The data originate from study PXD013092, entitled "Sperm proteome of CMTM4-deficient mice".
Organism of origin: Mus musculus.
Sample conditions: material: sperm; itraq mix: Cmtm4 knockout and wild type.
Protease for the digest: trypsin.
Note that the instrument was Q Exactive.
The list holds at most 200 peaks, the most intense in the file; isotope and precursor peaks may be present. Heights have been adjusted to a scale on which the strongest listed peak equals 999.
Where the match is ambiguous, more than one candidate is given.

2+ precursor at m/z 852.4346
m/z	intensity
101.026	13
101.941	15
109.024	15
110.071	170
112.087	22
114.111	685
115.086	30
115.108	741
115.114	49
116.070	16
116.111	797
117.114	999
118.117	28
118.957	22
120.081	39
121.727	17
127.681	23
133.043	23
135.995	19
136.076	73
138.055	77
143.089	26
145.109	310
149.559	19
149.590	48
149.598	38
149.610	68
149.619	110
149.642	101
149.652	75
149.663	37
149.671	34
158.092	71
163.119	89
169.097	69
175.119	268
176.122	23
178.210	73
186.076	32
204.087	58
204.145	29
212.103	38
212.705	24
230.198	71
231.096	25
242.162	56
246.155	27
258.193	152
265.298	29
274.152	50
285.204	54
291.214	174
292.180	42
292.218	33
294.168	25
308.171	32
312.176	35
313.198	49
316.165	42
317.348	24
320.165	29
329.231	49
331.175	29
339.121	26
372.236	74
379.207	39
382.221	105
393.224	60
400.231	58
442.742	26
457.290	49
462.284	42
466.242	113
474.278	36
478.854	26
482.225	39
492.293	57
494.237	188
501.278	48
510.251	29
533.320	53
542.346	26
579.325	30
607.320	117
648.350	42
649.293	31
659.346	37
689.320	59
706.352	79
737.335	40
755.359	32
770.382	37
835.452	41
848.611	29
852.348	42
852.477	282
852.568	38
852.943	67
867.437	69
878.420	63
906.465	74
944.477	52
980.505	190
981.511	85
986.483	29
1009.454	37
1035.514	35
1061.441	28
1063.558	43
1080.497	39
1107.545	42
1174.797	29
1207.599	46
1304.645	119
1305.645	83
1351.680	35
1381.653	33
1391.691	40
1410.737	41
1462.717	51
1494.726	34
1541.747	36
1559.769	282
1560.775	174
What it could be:
- [+144.1021]-PASPATETVPAFSER (prob. 99%)
PTMs: an iTRAQ 4-plex tag on the N-terminus
Intensity explained: 51%
Protein's organism: Mus musculus
Observed mass: 1702.855 Da
Stretches of unproven order: A5-T6, T8-V9, P10-E14
Peak annotations: 112.087 -> imm. R-17; 114.111 -> reporter; 115.108 -> reporter; 115.114 -> reporter; 116.111 -> reporter; 117.114 -> reporter; 118.117 -> reporter M+1; 120.081 -> imm. F; 145.109 -> whole tag; 158.092 -> y1-17; 175.119 -> y1; 176.122 -> y1 M+1; 242.162 -> b1; 285.204 -> a2; 313.198 -> b2; 316.165 -> PAF internal; 372.236 -> a3; 382.221 -> b3-18; 400.231 -> b3; 689.320 -> y6-17; 706.352 -> y6; 906.465 -> y8; 980.505 -> b9-18; 981.511 -> b9-18 M+1; 1035.514 -> y9; 1207.599 -> y11; 1304.645 -> y12; 1305.645 -> y12 M+1; 1391.691 -> y13; 1462.717 -> y14